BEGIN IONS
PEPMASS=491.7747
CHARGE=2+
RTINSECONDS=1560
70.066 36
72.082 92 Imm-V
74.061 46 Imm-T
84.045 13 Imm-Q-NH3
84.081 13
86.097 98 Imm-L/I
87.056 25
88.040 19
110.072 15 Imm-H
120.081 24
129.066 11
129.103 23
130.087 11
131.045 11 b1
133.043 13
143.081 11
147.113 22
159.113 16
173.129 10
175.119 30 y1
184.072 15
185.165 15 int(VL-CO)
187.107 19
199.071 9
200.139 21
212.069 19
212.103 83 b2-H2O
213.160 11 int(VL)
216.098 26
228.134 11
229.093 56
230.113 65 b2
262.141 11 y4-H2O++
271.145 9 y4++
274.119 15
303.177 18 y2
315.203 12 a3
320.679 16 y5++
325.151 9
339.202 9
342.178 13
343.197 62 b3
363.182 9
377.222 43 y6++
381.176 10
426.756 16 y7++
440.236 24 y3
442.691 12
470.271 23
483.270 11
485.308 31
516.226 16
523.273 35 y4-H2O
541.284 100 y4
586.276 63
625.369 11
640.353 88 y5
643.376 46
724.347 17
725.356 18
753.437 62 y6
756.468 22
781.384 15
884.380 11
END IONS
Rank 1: [+43.0058]-SVLVTHQR
Confidence in the match: very strong, 99%
Competing matches: none
Chemical formula: C41H71N15O13 | Monoisotopic mass: 981.5356 Da | Precursor error: -0.7 ppm | Cleavages seen: 7 of 7 | Precursor neutral mass: 981.535 Da

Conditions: Species sampled: Homo sapiens. Sample conditions: strain: U2OS; treatment: untreated; time: 0 h; extract: His10-SUMO-2 conjugate purification (denaturing). The data were collected using HCD fragmentation.